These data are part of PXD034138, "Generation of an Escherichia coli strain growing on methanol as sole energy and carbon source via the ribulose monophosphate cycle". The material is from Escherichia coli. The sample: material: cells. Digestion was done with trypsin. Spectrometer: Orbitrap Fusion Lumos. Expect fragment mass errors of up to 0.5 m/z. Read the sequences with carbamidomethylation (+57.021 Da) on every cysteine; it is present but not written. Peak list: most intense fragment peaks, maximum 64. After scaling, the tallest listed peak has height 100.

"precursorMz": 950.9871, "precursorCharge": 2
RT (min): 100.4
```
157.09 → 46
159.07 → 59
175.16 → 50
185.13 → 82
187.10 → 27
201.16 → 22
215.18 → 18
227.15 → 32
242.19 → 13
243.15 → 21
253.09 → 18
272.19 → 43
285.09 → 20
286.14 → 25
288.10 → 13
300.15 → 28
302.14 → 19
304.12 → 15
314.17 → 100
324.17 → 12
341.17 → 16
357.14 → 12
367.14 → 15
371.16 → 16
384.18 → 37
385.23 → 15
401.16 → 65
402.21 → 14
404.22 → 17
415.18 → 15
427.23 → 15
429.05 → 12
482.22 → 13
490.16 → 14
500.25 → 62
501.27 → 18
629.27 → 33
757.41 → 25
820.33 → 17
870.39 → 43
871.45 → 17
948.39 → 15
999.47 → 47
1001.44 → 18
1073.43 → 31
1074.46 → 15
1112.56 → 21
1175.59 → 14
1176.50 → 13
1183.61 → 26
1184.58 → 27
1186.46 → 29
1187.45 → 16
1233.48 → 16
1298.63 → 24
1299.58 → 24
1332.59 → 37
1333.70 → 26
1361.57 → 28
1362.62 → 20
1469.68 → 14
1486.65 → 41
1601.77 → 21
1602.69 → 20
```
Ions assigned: 175.16 y1, 304.12 y2, 401.16 y3, 500.25 y4, 629.27 y5, 757.41 y6, 870.39 y7, 999.47 y8, 1112.56 y9, 1183.61 y10, 1298.63 y11, 1486.65 y13, 1601.77 y14, 300.15 b2, 415.18 b3, 157.09 y1-H2O, 286.14 y2-H2O, 384.18 y3-NH3, 482.22 y4-H2O, 1469.68 y13-NH3, 272.19 a2, 159.07 imm W, 402.21 y3 13C, 501.27 y4 13C, 871.45 y7 13C, 1299.58 y11 13C, 1602.69 y14 13C
Candidate peptides: {"IWDSTDALELKEVPER": "99%"}
PTMs: none; Formula: C84H133N21O29; Theoretical neutral mass: 1899.9578 Da; Mass error: +1.0 ppm; Explained intensity: 50%; Cleavages seen: 13 of 15; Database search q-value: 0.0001; Protein match: Dihydrolipoyl dehydrogenase (lpdA, P0A9P2); Measured neutral mass: 1899.960 Da